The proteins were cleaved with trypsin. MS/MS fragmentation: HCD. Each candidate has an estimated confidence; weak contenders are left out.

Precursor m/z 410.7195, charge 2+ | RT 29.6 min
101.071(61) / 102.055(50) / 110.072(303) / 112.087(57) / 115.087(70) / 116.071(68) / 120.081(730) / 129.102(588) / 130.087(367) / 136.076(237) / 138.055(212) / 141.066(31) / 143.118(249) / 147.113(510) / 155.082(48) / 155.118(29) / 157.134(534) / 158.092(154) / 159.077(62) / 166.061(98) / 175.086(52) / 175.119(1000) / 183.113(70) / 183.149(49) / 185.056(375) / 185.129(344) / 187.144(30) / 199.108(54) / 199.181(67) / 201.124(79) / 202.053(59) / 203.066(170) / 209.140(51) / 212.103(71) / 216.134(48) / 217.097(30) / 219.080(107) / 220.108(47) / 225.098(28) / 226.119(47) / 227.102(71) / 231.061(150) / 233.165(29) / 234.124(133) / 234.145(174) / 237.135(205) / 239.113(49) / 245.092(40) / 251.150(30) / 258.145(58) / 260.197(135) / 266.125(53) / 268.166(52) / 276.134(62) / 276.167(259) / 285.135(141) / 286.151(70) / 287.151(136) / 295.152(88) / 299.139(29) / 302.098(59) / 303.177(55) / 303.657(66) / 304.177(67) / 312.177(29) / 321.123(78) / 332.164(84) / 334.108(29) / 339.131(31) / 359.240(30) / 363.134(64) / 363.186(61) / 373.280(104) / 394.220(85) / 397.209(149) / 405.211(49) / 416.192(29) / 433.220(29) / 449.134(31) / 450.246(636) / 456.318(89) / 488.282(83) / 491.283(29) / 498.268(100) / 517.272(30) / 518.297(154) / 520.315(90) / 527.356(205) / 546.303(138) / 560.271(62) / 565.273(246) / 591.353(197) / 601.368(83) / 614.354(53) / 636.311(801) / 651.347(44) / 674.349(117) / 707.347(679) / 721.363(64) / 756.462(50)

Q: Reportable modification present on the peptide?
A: None.

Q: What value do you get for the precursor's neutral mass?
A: First m/z − 1.00728, then × 2: 819.424 Da.

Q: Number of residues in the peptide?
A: 7 residues.

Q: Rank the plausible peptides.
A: LAADFQR
Match probability: 0.99
Next best: nothing close

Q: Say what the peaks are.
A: 101.071 -> imm Q, 112.087 -> imm R-17, 120.081 -> imm F, 157.134 -> a2, 158.092 -> y1-17, 175.119 -> y1, 185.129 -> b2, 286.151 -> y2-17, 303.177 -> y2, 433.220 -> y3-17, 450.246 -> y3, 565.273 -> y4, 636.311 -> y5, 707.347 -> y6
Probable second peptide in the scan: DDAM[+15.9949]LLK, charge 2, m/z 411.21; its peaks: 147.113 -> y1, 231.061 -> b2, 260.197 -> y2, 302.098 -> b3, 373.280 -> y3, 449.134 -> b4, 520.315 -> y4, 591.353 -> y5